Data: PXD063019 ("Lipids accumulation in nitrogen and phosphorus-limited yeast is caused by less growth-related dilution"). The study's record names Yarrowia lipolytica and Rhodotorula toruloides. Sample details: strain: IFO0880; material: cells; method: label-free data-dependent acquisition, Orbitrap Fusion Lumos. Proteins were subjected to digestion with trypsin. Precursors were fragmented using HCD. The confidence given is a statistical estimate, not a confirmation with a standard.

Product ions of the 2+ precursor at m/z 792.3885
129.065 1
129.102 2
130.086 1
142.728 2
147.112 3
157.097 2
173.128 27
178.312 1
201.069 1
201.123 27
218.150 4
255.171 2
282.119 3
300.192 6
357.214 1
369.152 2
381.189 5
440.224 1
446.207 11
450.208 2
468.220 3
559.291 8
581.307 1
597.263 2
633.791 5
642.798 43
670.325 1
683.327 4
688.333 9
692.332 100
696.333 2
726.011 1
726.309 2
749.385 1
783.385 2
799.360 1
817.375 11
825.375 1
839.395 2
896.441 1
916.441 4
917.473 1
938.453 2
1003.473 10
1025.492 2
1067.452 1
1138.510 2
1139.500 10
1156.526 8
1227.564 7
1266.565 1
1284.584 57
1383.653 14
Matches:
- SIVGAH(ox)SVEELC(nem)AK (90%)
Formula: C67H110N18O24S; Precursor mass error: -2.3 ppm; Explained intensity: 94%; Cleavages seen: 12 of 13; Observed mass: 1582.762 Da; Stretches of unproven order: S1-I2
Assigned peaks: 129.07 -> internal-GA, 129.10 -> y1-H2O, 130.09 -> y1-NH3, 147.11 -> y1, 157.10 -> internal-VG, 173.13 -> a2, 201.12 -> b2, 218.15 -> y2, 282.12 -> internal-GAH(ox), 300.19 -> b3, 357.21 -> b4, 369.15 -> internal-GAH(ox)S, 381.19 -> internal-VGAH(ox), 446.21 -> y3, 450.21 -> y7-NH3++, 559.29 -> y4, 581.31 -> b6, 633.79 -> y11-H2O++, 642.80 -> y11++, 670.33 -> y5-H2O, 683.33 -> y12-H2O++, 688.33 -> y5, 692.33 -> y12++, 749.39 -> b8-H2O, 783.39 -> prec-H2O++, 799.36 -> y6-H2O, 817.38 -> y6, 896.44 -> b9, 916.44 -> y7, 1003.47 -> y8, 1025.49 -> b10, 1138.51 -> y9-H2O, 1139.50 -> y9-NH3, 1156.53 -> y9, 1227.56 -> y10, 1266.57 -> y11-H2O, 1284.58 -> y11, 1383.65 -> y12